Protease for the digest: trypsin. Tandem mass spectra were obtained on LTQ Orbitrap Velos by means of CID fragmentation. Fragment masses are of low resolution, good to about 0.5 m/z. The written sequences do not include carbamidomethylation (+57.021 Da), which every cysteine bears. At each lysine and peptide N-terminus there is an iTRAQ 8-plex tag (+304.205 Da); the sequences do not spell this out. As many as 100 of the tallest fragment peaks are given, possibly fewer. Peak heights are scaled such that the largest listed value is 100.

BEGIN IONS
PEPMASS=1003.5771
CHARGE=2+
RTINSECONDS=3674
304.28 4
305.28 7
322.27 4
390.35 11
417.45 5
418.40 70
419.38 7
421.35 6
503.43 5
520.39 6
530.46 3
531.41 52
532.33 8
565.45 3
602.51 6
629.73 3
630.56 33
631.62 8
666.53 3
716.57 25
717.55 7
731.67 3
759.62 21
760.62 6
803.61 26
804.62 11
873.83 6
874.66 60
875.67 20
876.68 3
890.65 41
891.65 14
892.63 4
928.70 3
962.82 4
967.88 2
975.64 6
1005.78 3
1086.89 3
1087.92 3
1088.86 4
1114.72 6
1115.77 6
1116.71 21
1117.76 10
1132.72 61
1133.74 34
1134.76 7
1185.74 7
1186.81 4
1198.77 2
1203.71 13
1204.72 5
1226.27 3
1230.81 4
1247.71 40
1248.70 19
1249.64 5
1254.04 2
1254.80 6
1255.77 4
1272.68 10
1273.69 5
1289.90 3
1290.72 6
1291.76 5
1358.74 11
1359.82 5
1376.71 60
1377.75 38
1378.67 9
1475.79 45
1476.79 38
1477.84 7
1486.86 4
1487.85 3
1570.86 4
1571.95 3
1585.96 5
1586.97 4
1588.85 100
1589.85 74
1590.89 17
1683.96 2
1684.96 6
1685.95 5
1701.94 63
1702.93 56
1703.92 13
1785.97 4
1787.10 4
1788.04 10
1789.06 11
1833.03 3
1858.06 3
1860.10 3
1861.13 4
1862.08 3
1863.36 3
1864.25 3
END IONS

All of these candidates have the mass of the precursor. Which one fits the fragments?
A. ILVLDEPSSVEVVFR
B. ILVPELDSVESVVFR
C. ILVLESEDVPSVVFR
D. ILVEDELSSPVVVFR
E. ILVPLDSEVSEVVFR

Option D: ILVEDELSSPVVVFR.

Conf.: 0.99
Annotation:
m/z 322.27: y2
m/z 421.35: y3
m/z 520.39: y4
m/z 716.57: y6
m/z 803.61: y7
m/z 890.65: y8
m/z 1132.72: y10
m/z 1247.71: y11
m/z 1376.71: y12
m/z 1475.79: y13
m/z 1588.85: y14
m/z 418.40: b1
m/z 531.41: b2
m/z 630.56: b3
m/z 759.62: b4
m/z 874.66: b5
m/z 1116.71: b7
m/z 1203.71: b8
m/z 1290.72: b9
m/z 1486.86: b11
m/z 1585.96: b12
m/z 1684.96: b13
m/z 304.28: y2-H2O
m/z 305.28: y2-NH3
m/z 1114.72: y10-H2O
m/z 1230.81: y11-NH3
m/z 1358.74: y12-H2O
m/z 1570.86: y14-H2O
m/z 1185.74: b8-H2O
m/z 1272.68: b9-H2O
m/z 390.35: a1
m/z 731.67: a4
m/z 975.64: a6
m/z 419.38: b1+i
m/z 532.33: b2+i
m/z 631.62: b3+i
m/z 717.55: y6+i
m/z 760.62: b4+i
m/z 804.62: y7+i
m/z 875.67: b5+i
m/z 891.65: y8+i
m/z 1117.76: b7+i
m/z 1133.74: y10+i
m/z 1186.81: b8-H2O+i
m/z 1204.72: b8+i
m/z 1248.70: y11+i
m/z 1273.69: b9-H2O+i
m/z 1291.76: b9+i
m/z 1377.75: y12+i
m/z 1476.79: y13+i
m/z 1487.85: b11+i
m/z 1586.97: b12+i
m/z 1589.85: y14+i
m/z 1685.95: b13+i